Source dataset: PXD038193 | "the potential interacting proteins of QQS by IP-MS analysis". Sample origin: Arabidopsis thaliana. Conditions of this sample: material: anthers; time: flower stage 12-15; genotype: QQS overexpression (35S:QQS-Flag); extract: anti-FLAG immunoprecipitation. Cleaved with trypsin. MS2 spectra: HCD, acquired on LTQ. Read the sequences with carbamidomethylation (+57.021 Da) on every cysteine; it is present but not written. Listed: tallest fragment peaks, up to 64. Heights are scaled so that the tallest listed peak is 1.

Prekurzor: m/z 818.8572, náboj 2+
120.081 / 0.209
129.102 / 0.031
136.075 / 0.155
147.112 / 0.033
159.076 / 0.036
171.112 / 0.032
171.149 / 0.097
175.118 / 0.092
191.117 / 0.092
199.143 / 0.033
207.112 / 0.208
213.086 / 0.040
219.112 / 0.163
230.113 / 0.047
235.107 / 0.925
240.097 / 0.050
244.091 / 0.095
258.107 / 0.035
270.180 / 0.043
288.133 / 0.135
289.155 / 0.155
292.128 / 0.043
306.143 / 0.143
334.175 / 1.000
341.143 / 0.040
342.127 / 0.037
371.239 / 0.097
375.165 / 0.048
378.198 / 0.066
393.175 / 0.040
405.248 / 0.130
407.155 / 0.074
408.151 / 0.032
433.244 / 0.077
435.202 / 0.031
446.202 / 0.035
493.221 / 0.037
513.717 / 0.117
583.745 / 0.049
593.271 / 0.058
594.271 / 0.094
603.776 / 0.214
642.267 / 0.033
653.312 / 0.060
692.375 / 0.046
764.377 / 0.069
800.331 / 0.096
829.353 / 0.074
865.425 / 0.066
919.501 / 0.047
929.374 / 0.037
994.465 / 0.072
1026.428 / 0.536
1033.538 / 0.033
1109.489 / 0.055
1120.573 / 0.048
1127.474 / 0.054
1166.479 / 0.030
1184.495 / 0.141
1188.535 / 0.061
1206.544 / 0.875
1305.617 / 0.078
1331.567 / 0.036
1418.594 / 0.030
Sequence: FASFGTPEGTCGSYR
Match probability: 99%
Modifications: only the fixed ones
Chemical formula: C71H101N19O24S
Calculated monoisotopic mass: 1635.6988 Da
Bond coverage: 9 of 14
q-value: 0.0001
Measured neutral mass: 1635.700 Da
Fragment matches:
y1 175.118
y5 642.267
y7 800.331
y8 929.374
y9 1026.428
y9(2+) 513.717
y10 1127.474
y11 1184.495
y12 1331.567
y13 1418.594
b2 219.112
b3 306.143
y11-H2O 1166.479
y11-H2O(2+) 583.745
b3-H2O 288.133
b4-H2O 435.202
b6-H2O 593.271
a2 191.117
internal SFG 292.128
internal SFGT 393.175
Imm-F 120.081
Imm-Y 136.075